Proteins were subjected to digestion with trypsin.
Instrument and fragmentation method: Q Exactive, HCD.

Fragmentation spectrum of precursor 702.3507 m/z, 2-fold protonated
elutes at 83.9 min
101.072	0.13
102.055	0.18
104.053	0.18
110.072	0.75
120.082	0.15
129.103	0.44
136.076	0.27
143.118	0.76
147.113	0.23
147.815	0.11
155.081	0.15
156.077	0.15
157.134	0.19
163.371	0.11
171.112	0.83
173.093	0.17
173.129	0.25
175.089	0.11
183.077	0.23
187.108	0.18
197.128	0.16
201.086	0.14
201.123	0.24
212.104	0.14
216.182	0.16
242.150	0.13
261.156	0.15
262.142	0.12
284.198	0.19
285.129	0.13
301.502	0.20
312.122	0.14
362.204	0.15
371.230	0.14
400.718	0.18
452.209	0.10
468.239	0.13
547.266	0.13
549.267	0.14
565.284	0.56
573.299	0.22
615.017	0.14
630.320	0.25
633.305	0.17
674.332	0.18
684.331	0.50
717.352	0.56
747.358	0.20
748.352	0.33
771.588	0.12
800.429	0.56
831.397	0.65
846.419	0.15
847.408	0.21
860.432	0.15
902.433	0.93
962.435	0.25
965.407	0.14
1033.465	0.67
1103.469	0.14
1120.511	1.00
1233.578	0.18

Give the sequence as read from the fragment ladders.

The precursor at m/z 702.3507 with charge 2+ has a neutral mass of 1402.687 Da.

y series, read from the C-terminus, beginning at water plus a proton (19.018):
y1 147.113: +128.095 = K
y2 261.156: +114.043 = N
y3 362.204: +101.048 = T
y? 630.320: +268.116 = a gap consistent with H + M
y? 717.352: +87.032 = S
y? 902.433: +185.081 = a gap consistent with A + N, or G + Q
y? 1033.465: +131.032 = M
y? 1120.511: +87.046 = S
y? 1233.578: +113.067 = L/I
MH+ - last y ion: 170.12 = a gap consistent with A + V, or G + L/I

b ladder, starting at 1.007 for a proton, read from the N-terminus:
b2 171.112: +170.105 = a gap consistent with A + V, or G + L/I
b3 284.198: +113.086 = L/I
b4 371.230: +87.032 = S
b6 573.299: +202.069 = a gap consistent with A + M, or D + S
b? 831.397: +258.098 = possibly E + E

b 573.299 plus y 902.433 differs from the neutral mass plus two protons by 71.03 = A
b 573.299 plus y 717.352 differs from the neutral mass plus two protons by 114.05 = N
b 831.397 plus y 630.320 differs from the neutral mass plus two protons by 57.02 = G
b 831.397 plus y 362.204 differs from the neutral mass plus two protons by 211.10 = a gap consistent with N + P

These singly charged ions give only part of the sequence: [170.105]LSMANSG[211.10]TNK. Mass does not tell L from I, so L stands for either.

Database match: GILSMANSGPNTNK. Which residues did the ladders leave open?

GI accounts for the 170.105 gap (calc. 170.106).
PN accounts for the 211.10 gap (calc. 211.096).
Its calculated mass is 1402.687 Da, and the precursor gives 1402.687.

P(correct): 99%
Explained peaks:
104.053 → imm(M)
129.103 → y1-H2O
143.118 → a2
147.113 → y1
155.081 → int(GP)
171.112 → b2
173.129 → int(LS-CO)
201.123 → int(LS)
212.104 → int(PN)
261.156 → y2
284.198 → b3
362.204 → y3
371.230 → b4
573.299 → b6
630.320 → y6
717.352 → y7
831.397 → b9
902.433 → y9
1033.465 → y10
1103.469 → y11-NH3
1120.511 → y11
1233.578 → y12